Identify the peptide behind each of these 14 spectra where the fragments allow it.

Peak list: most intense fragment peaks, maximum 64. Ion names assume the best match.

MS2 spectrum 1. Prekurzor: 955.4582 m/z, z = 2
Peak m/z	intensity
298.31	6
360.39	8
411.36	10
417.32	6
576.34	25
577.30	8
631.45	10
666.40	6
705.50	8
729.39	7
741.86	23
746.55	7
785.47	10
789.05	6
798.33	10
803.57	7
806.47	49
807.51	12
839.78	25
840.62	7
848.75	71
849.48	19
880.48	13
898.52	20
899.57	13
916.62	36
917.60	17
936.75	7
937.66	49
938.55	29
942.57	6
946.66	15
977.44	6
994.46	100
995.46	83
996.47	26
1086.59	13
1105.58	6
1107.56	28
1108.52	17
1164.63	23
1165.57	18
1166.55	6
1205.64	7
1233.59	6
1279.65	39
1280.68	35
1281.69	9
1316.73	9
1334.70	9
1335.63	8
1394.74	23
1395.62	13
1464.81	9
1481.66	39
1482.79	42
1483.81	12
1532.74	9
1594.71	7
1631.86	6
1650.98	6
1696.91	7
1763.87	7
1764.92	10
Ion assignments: 360.39 y3 | 576.34 y5 | 705.50 y6 | 806.47 y7 | 937.66 y8 | 994.46 y9 | 1107.56 y10 | 1164.63 y11 | 1279.65 y12 | 1394.74 y13 | 1481.66 y14 | 1594.71 y15 | 848.75 y16^2 | 631.45 b6 | 746.55 b7 | 803.57 b8 | 916.62 b9 | 1205.64 b12 | 1334.70 b13 | 1763.87 b17 | 977.44 y9-NH3 | 789.05 y15-H2O^2 | 298.31 b3-H2O | 411.36 b4-H2O | 729.39 b7-NH3 | 785.47 b8-H2O | 898.52 b9-H2O | 1086.59 b11-H2O | 1316.73 b13-H2O | 1532.74 b15-H2O | 1631.86 b16-H2O | 946.66 prec-H2O^2 | 577.30 y5 isotope | 807.51 y7 isotope | 899.57 b9-H2O isotope | 917.60 b9 isotope | 938.55 y8 isotope | 1108.52 y10 isotope | 1165.57 y11 isotope | 1280.68 y12 isotope | 1335.63 b13 isotope | 1395.62 y13 isotope | 1482.79 y14 isotope
Assignment: TITISDN[Deamidated]GIGMTESEVNK
Probability correct: 99%
Formula: C78H132N20O33S
Monoisotopic mass: 1908.8986 Da
Explained intensity: 75%

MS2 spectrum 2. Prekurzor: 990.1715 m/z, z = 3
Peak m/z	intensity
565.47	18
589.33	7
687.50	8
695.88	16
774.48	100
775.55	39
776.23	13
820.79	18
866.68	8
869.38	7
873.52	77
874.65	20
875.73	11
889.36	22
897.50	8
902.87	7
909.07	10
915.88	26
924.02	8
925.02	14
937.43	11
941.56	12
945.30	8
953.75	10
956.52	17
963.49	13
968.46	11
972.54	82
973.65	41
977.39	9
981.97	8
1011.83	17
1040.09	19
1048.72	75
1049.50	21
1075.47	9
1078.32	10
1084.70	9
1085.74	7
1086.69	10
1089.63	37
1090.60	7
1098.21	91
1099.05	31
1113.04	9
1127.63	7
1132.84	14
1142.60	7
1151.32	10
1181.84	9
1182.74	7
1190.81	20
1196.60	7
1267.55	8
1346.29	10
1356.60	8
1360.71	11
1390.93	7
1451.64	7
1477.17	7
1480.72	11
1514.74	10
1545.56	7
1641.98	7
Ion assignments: 774.48 y8 | 873.52 y9 | 972.54 y10 | 1113.04 y21^2 | 820.79 b14^2 | 1048.72 b18^2 | 1098.21 b19^2 | 1196.60 y12-H2O | 937.43 b8-NH3 | 775.55 y8 isotope | 874.65 y9 isotope | 973.65 y10 isotope
Assignment: DNAEWKPLLIDEN[Deamidated]TNEIVVPTGTVGSR
Probability correct: 35%
Could also be: DNAEWKPLLIDENTN[Deamidated]EIVVPTGTVGSR (confidence 20%); DN[Deamidated]AEWKPLLIDENTNEIVVPTGTVGSR (confidence 20%)
Positional isomers that this scan does not fully resolve.

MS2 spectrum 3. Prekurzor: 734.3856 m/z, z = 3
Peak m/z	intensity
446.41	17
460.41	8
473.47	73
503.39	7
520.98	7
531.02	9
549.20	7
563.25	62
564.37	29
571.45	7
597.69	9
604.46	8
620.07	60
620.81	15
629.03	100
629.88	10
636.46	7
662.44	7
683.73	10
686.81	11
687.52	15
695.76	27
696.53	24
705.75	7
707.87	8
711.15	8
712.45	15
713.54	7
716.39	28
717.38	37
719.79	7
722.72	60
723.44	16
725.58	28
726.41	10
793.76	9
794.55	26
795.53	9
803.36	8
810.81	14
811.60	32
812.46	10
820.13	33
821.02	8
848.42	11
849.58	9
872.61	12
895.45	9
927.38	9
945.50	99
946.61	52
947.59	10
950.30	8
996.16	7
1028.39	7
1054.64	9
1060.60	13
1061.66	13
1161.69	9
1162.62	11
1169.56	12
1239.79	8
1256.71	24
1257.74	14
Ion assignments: 563.25 y5 | 848.42 y8 | 945.50 y9 | 473.47 y9^2 | 1060.60 y10 | 531.02 y10^2 | 1161.69 y11 | 695.76 y13^2 | 712.45 b6 | 811.60 b7 | 520.98 b9^2 | 571.45 b10^2 | 1256.71 b11 | 629.03 b11^2 | 820.13 b15^2 | 950.30 b17^2 | 636.46 y12-H2O^2 | 620.07 b11-H2O^2 | 564.37 y5 isotope | 713.54 b6 isotope | 812.46 b7 isotope | 946.61 y9 isotope | 1257.74 b11 isotope
Assignment: QKLDQVVTQTDPN[Deamidated]GIPYGVK
Probability correct: 90%
Formula: C97H157N25O33
Monoisotopic mass: 2200.1376 Da
Explained intensity: 56%

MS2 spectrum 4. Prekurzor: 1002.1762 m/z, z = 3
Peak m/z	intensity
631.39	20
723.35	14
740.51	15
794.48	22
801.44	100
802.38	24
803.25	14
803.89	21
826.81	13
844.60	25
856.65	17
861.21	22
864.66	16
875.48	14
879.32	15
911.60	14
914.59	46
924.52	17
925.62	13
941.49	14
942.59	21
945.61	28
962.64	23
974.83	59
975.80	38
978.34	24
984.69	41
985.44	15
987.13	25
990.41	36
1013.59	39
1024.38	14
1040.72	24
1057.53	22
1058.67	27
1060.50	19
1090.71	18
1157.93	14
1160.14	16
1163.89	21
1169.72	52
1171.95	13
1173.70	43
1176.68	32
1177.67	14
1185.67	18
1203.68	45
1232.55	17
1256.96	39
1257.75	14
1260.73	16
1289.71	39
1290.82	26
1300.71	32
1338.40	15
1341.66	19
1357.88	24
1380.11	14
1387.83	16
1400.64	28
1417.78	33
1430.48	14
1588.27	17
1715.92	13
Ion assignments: 924.52 y10 | 974.83 y20^2 | 1024.38 y21^2 | 1232.55 y25^2 | 1289.71 y26^2 | 740.51 b7 | 1057.53 b10 | 1400.64 b13 | 984.69 b19^2 | 1171.95 b23^2 | 1256.96 b25^2 | 1260.73 y13-H2O | 723.35 b7-NH3 | 941.49 b9-NH3 | 911.60 b18-H2O^2
Assignment: NVVNN[Deamidated]TPFAVDLDPATGIQISSSVASSATK
Probability correct: 30%
Could also be: NVVN[Deamidated]NTPFAVDLDPATGIQISSSVASSATK (confidence 15%); N[Deamidated]VVNNTPFAVDLDPATGIQISSSVASSATK (confidence 10%)
Positional isomers that this scan does not fully resolve.

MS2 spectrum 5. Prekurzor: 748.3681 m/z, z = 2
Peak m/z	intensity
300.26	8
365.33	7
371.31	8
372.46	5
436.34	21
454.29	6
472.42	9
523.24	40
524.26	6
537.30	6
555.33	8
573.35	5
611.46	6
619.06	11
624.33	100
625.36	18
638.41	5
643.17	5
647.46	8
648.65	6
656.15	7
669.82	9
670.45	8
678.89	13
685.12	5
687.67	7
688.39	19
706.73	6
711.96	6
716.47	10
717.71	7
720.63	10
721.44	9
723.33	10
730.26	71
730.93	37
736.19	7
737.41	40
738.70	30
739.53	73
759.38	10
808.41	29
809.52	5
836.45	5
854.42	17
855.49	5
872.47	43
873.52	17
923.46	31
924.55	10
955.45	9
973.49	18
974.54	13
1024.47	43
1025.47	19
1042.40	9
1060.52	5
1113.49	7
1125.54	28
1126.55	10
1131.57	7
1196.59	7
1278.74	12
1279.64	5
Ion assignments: 365.33 y3 | 436.34 y4 | 523.24 y5 | 624.33 y6 | 737.41 y7 | 808.41 y8 | 923.46 y9 | 1024.47 y10 | 1125.54 y11 | 1196.59 y12 | 300.26 b3 | 371.31 b4 | 472.42 b5 | 573.35 b6 | 688.39 b7 | 759.38 b8 | 872.47 b9 | 973.49 b10 | 1060.52 b11 | 1131.57 b12 | 1278.74 b13 | 647.46 y13-H2O^2 | 454.29 b5-H2O | 555.33 b6-H2O | 670.45 b7-H2O | 854.42 b9-H2O | 955.45 b10-H2O | 1113.49 b12-H2O | 739.53 prec-H2O^2 | 524.26 y5 isotope | 625.36 y6 isotope | 809.52 y8 isotope | 873.52 b9 isotope | 924.55 y9 isotope | 974.54 b10 isotope | 1025.47 y10 isotope | 1126.55 y11 isotope | 1279.64 b13 isotope
Assignment: ALN[Deamidated]ATTDAITSAM[Oxidation]AK
Probability correct: 95%
Formula: C61H106N16O25S
Monoisotopic mass: 1494.7236 Da
Explained intensity: 70%

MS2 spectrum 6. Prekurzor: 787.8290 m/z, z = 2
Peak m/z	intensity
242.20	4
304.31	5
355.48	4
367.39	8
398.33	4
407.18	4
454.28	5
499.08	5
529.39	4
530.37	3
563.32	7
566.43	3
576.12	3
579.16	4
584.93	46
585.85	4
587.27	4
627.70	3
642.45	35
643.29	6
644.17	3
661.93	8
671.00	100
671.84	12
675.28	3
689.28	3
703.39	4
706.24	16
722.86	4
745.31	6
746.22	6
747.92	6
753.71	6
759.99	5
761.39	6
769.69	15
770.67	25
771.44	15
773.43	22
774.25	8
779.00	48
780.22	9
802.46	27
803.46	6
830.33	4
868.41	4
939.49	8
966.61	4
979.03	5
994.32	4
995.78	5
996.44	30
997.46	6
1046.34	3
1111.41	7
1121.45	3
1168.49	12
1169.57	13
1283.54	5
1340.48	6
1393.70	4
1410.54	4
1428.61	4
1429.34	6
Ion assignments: 367.39 y3 | 454.28 y4 | 802.46 y7 | 939.49 y8 | 996.44 y9 | 1111.41 y10 | 1168.49 y11 | 584.93 y11^2 | 1283.54 y12 | 642.45 y12^2 | 1340.48 y13 | 671.00 y13^2 | 407.18 b4 | 579.16 b6 | 773.43 b8 | 830.33 b9 | 1121.45 b11 | 1428.61 b14 | 661.93 y13-H2O^2 | 1393.70 y14-H2O | 1410.54 b14-H2O | 779.00 prec-H2O^2 | 774.25 b8 isotope | 803.46 y7 isotope | 997.46 y9 isotope
Assignment: YAGN[Deamidated]GDGHGYQSGYK
Probability correct: 99%
Formula: C68H91N19O25
Monoisotopic mass: 1573.6433 Da
Explained intensity: 63%

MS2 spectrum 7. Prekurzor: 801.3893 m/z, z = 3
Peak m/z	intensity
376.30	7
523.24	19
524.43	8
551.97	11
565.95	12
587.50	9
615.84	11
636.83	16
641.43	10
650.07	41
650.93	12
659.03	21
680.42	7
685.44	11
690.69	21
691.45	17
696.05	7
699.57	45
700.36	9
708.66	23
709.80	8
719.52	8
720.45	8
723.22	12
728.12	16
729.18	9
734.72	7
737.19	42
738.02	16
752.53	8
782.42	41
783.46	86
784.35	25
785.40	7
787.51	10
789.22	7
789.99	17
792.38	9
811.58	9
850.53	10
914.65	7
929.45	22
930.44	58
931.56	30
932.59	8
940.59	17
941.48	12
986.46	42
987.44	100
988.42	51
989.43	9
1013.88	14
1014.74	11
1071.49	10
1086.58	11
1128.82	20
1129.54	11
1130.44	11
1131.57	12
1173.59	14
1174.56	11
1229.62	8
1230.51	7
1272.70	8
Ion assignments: 376.30 y3 | 523.24 y4 | 783.46 y6 | 930.44 y7 | 987.44 y8 | 1086.58 y9 | 1173.59 y10 | 587.50 y10^2 | 1272.70 y11 | 636.83 y11^2 | 787.51 b7 | 1130.44 b10 | 565.95 b10^2 | 1229.62 b11 | 659.03 b12^2 | 708.66 b13^2 | 737.19 b14^2 | 940.59 b17^2 | 1013.88 b18^2 | 1071.49 b19^2 | 1128.82 b20^2 | 650.07 b12-H2O^2 | 699.57 b13-H2O^2 | 524.43 y4 isotope | 784.35 y6 isotope | 931.56 y7 isotope | 988.42 y8 isotope | 1174.56 y10 isotope | 1230.51 b11 isotope
Assignment: TTLKNDNDDIVSVGFPYFN[Deamidated]NK
Probability correct: 60%
Could also be: TTLKNDNDDIVSVGFPYFNN[Deamidated]K (confidence 35%)
Positional isomers that this scan does not fully resolve.

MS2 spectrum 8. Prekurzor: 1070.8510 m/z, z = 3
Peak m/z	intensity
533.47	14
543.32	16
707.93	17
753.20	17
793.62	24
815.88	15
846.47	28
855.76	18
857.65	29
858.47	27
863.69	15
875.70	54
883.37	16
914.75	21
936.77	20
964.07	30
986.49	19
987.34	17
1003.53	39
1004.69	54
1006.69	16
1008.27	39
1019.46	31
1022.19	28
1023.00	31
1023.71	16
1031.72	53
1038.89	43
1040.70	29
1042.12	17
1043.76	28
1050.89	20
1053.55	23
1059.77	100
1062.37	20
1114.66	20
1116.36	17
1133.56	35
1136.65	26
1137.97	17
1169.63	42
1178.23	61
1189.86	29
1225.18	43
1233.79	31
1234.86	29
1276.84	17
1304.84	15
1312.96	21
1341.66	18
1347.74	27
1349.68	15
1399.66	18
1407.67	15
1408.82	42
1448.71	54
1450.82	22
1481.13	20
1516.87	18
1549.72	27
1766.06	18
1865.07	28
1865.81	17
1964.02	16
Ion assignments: 533.47 y5 | 875.70 y8 | 1003.53 y9 | 1233.79 y11 | 1347.74 y12 | 914.75 b9 | 1043.76 b10 | 1114.66 y10-H2O | 857.65 b8 or y8-H2O | 1234.86 y11 isotope
Assignment: ISNDKDALGENDNDFLTNTEQQTITATLK as its M+1 isotope
Probability correct: 30%
Could also be: ISNDKDALGENDN[Deamidated]DFLTNTEQQTITATLK (confidence 25%); ISNDKDALGEN[Deamidated]DNDFLTNTEQQTITATLK (confidence 20%); ISN[Deamidated]DKDALGENDNDFLTNTEQQTITATLK (confidence 10%)

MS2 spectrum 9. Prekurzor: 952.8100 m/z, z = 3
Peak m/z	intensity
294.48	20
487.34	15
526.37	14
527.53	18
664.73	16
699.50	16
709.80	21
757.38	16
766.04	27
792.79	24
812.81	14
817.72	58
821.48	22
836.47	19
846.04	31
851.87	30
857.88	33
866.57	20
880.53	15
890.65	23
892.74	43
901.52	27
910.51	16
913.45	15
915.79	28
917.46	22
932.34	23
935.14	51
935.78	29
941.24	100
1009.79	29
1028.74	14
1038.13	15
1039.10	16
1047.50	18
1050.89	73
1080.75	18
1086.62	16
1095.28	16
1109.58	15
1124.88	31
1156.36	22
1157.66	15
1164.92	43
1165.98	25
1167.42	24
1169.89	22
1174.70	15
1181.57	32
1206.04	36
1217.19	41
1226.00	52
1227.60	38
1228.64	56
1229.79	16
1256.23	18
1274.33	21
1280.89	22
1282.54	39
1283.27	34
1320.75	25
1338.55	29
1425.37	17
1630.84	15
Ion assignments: 821.48 y7 | 1227.60 y10 | 1164.92 y20^2 | 1228.64 b12 | 766.04 b15^2 | 1226.00 b23^2 | 1282.54 b24^2 | 866.57 b9-NH3 | 1038.13 b20-H2O^2 | 1047.50 y9-NH3 or b20^2 | 1229.79 b12 isotope
Assignment: AVTGSILIKDN[Deamidated]DTNSVYNEGDELIFK
Probability correct: 20%
Could also be: AVTGSILIKDNDTN[Deamidated]SVYNEGDELIFK (confidence 10%); AVTGSILIKDNDTNSVYN[Deamidated]EGDELIFK (confidence 5%)
Positional isomers that this scan does not fully resolve.

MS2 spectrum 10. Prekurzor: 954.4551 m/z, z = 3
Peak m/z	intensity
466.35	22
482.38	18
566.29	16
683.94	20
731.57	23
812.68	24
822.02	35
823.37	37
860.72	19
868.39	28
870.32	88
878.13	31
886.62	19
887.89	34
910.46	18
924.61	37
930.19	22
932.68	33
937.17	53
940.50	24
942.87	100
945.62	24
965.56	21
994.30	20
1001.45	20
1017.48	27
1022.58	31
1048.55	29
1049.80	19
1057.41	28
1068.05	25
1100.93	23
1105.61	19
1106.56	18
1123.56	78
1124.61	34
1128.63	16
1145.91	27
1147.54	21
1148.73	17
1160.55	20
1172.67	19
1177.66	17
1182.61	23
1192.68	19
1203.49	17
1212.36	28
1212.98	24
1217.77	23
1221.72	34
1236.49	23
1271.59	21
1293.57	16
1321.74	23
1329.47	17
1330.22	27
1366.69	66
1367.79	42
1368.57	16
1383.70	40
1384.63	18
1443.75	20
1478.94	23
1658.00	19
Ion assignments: 878.13 y7 | 965.56 y8 | 1123.56 y10 | 1236.49 y11 | 1145.91 y20^2 | 1383.70 b13 | 870.32 b16^2 | 1212.36 b23^2 | 1293.57 b24^2 | 924.61 b10-H2O | 1057.41 b11 or b20^2 | 1124.61 y10 isotope | 1384.63 b13 isotope
Assignment: SVN[Deamidated]GVNASVLDYYQNIGTSENPVYEK
Probability correct: 75%
Could also be: SVNGVN[Deamidated]ASVLDYYQNIGTSENPVYEK (confidence 10%)
Positional isomers that this scan does not fully resolve.

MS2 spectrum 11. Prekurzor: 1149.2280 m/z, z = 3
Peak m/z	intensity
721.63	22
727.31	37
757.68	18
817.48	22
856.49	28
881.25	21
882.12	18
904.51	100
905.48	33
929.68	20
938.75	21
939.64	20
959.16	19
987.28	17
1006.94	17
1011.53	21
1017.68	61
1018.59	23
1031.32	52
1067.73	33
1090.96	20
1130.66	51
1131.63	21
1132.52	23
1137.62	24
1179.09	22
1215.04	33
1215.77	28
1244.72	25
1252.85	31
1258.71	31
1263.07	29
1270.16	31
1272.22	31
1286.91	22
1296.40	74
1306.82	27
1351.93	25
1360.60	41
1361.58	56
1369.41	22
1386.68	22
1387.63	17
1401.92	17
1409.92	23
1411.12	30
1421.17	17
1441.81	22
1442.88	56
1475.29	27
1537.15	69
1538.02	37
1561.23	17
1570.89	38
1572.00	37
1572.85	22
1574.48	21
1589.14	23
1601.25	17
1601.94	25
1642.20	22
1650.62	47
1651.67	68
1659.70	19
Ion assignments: 817.48 y8 | 904.51 y9 | 1017.68 y10 | 1130.66 y11 | 1441.81 y14 | 721.63 y14^2 | 1659.70 y16 | 881.25 y17^2 | 938.75 y18^2 | 1360.60 y26^2 | 1409.92 y27^2 | 727.31 b8 | 856.49 b9 | 1258.71 b13 | 1386.68 b14 | 1570.89 b16 | 1215.04 b24^2 | 1537.15 b30^2 | 1650.62 b33^2 | 905.48 y9 isotope | 1018.59 y10 isotope | 1131.63 y11 isotope | 1387.63 b14 isotope | 1572.00 b16 isotope
Assignment: DLAGN[Deamidated]GVVESSNNQAIDTM[Oxidation]APTLIISDDNVGAVK
Probability correct: 75%
Could also be: DLAGNGVVESSNN[Deamidated]QAIDTM[Oxidation]APTLIISDDNVGAVK (confidence 5%); DLAGNGVVESSN[Deamidated]NQAIDTM[Oxidation]APTLIISDDNVGAVK (confidence 5%)
Positional isomers that this scan does not fully resolve.

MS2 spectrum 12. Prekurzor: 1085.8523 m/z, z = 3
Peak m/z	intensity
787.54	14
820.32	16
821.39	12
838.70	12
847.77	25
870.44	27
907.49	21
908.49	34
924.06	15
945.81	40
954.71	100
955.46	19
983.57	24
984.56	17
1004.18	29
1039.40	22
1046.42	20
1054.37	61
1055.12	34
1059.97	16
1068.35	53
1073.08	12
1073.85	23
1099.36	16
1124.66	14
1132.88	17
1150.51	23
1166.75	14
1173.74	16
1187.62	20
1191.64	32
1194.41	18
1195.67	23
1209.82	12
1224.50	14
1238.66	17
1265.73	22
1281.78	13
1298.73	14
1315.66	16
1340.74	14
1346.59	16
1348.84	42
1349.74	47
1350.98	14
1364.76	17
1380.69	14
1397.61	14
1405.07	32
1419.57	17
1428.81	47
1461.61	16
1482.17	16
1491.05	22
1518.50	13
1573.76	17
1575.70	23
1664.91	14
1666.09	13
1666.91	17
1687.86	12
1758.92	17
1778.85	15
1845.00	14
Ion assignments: 908.49 y9 | 1195.67 y11 | 954.71 y18^2 | 1004.18 y19^2 | 1054.37 y20^2 | 1298.73 y24^2 | 1348.84 b13 | 1664.91 b16 | 1405.07 b27^2 | 1491.05 b29^2 | 870.44 b9-H2O | 983.57 b10-H2O | 984.56 b10-H2O isotope | 1666.09 b16 isotope
Assignment: GLETGTTNNIFTVQSTPVEATWSGSN[Deamidated]NTATR
Probability correct: 30%
Could also be: GLETGTTNNIFTVQSTPVEATWSGSNN[Deamidated]TATR (confidence 25%); GLETGTTNNIFTVQ[Deamidated]STPVEATWSGSNNTATR (confidence 15%)
Positional isomers that this scan does not fully resolve.

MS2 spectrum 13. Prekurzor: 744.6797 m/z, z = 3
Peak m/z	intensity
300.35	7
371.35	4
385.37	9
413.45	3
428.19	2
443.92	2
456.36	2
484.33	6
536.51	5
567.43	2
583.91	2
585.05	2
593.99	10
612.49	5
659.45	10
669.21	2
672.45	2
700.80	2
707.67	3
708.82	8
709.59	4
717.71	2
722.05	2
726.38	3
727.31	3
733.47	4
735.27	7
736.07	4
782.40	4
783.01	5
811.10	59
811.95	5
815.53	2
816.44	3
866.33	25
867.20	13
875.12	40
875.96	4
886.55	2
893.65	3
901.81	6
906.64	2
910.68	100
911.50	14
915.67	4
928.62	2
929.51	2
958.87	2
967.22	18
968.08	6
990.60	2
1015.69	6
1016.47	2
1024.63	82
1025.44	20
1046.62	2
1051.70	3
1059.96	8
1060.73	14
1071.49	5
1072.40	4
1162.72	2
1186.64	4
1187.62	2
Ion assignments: 672.45 y6 | 886.55 y8 | 1186.64 y11 | 593.99 y11^2 | 659.45 y12^2 | 708.82 y13^2 | 782.40 y14^2 | 811.10 y15^2 | 875.12 y16^2 | 910.68 y17^2 | 967.22 y18^2 | 1024.63 y19^2 | 1059.96 y20^2 | 300.35 b3 | 413.45 b4 | 484.33 b5 | 612.49 b6 | 816.44 b8 | 915.67 b9 | 1046.62 b10 | 385.37 a4 | 866.33 y16-H2O^2 or y16-NH3^2 | 1187.62 y11 isotope
Assignment: IADIAQGFVMNGEN[Deamidated]VEDHSGK
Probability correct: 50%
Could also be: IADIAQGFVMN[Deamidated]GENVEDHSGK (confidence 45%)
Positional isomers that this scan does not fully resolve.

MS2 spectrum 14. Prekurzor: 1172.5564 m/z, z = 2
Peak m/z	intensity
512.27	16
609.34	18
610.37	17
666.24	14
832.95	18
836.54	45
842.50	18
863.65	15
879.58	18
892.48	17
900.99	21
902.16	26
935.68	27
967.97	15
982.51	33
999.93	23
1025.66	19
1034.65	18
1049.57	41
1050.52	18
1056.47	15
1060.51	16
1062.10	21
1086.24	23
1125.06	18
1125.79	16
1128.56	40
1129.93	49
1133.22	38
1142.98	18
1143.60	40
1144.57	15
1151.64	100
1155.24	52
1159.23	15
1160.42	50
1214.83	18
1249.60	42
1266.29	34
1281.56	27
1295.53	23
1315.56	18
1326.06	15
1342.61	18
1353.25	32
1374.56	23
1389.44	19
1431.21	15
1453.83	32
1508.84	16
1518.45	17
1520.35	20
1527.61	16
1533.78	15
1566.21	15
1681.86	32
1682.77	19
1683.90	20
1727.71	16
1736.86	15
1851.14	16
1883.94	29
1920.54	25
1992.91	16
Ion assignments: 609.34 y5 | 836.54 y7 | 935.68 y8 | 1049.57 y9 | 1249.60 y11 | 1681.86 y15 | 1034.65 y19^2 | 1295.53 b12 | 1025.66 y19-H2O^2 | 1050.52 y9 isotope | 1682.77 y15 isotope
Assignment: YIN[Deamidated]ATVDDSDEANVNLYIASR
Probability correct: 60%
Could also be: YINATVDDSDEANVNLYIASR as its M+1 isotope (confidence 15%)
The extra dalton could be deamidation or an isotope peak.

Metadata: Organisms in this study: Bathymodiolus thermophilus and Bathymodiolus azoricus. The sample: material: gill tissue. Proteins were cut into peptides with trypsin. Expect fragment mass errors of up to 0.5 m/z.